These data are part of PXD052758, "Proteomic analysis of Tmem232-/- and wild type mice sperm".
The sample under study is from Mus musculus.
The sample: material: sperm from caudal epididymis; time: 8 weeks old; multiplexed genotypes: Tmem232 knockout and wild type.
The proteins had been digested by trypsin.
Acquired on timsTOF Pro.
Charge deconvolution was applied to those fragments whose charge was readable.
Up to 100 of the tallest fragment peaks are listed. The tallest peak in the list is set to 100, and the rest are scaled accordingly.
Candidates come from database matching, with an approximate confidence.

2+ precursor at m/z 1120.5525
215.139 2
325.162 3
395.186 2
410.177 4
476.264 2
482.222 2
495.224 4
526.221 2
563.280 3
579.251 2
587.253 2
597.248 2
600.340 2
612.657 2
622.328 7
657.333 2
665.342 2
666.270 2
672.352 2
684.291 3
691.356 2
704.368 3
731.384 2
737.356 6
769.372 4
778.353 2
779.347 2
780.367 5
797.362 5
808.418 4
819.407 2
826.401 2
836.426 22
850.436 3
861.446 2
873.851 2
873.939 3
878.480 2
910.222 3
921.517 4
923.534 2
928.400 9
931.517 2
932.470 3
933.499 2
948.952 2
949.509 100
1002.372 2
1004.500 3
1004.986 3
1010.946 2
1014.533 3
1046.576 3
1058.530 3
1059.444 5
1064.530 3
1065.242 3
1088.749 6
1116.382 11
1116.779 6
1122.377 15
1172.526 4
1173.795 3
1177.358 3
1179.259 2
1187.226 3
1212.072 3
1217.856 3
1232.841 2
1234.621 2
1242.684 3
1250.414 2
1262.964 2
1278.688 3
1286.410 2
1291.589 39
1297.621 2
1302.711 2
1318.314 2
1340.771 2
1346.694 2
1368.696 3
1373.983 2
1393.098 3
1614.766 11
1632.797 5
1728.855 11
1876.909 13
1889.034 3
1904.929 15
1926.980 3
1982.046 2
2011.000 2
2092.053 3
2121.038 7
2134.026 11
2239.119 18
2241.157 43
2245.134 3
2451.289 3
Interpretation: HSNALVDVLPPEADSSIMMLT
Probability correct: 99%
Alternatives: nothing close
PTMs: none
Calculated monoisotopic mass: 2239.0865 Da
Mass error: +1.8 ppm
Share of listed intensity explained: 43%
Bonds covered: 10 of 20
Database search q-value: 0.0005
Protein's organism: Mus musculus
Precursor neutral mass: 2239.090 Da
Residues the ladder does not order: H1-A4, L5-V6, P10-A13, D14-S16, M19-L20
Assigned peaks: 215.14: y2-H2O, 410.18: b4, 495.22: y4, 597.25: internal-PPEADS, 622.33: b6, 672.35: b13++, 737.36: b7, 819.41: b8-NH3, 836.43: b8, 921.52: a9, 932.47: b9-NH3, 949.51: b9, 1291.59: y12, 1614.77: b16-H2O, 1632.80: b16, 1728.86: b17-NH3, 1876.91: b18, 2121.04: b20